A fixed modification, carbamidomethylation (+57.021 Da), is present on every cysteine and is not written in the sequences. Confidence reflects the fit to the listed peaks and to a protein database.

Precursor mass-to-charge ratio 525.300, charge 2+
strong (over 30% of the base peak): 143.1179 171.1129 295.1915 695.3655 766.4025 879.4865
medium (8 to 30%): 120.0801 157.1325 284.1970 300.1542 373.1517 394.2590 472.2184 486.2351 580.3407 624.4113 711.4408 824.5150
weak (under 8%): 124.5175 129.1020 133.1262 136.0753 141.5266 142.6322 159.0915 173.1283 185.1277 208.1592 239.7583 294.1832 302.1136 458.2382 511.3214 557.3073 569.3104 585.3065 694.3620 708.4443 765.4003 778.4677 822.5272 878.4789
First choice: AVLADWVSGK(+4.03), probability 99%
Chemical formula: C48H72[2H]4N12O14
Monoisotopic mass: 1048.5855 Da
Explained intensity: 78%
Protein: Guanine nucleotide-binding protein-like 3-like protein (GNL3L, Q9NVN8)
Protein positions: 387-396
Organism: Homo sapiens
Measured neutral mass: 1048.585 Da
Residues the ladder does not order: A1-V2, G9-K10
Peaks accounted for: 133.1262 = y1-H2O; 143.1179 = a2; 157.1325 = int. LA-CO; 159.0915 = Imm-W; 171.1129 = b2; 185.1277 = int. LA; 208.1592 = y2; 284.1970 = b3; 295.1915 = y3; 300.1542 = int. LAD; 302.1136 = int. DW; 373.1517 = int. ADW; 394.2590 = y4; 472.2184 = int. ADWV; 486.2351 = int. LADW; 580.3407 = y5; 695.3655 = y6; 766.4025 = y7; 879.4865 = y8

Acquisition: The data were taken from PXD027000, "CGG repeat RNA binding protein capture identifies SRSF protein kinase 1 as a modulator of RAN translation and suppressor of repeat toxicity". Sampled organism(s): Homo sapiens. The study captures proteins bound to CGG repeat RNA inside cells to find regulators of repeat-associated non-AUG (RAN) translation in FXTAS. HEK293T cells were SILAC-labelled, with light cells expressing a PP7-tagged AUG-nLuc control RNA, medium cells a CGG100 repeat RNA and heavy cells a GGGGCC70 repeat RNA. Tagged RNAs were pulled down via FLAG-tagged PP7 coat protein under basal conditions or after thapsigargin-induced stress, in two independent experiments. Sample details: strain: HEK293T; material: cells; extract: FLAG pull-down of PP7-tagged RNA. Enzymatic digestion was performed using trypsin. Instrument: Orbitrap Fusion; fragmentation: HCD.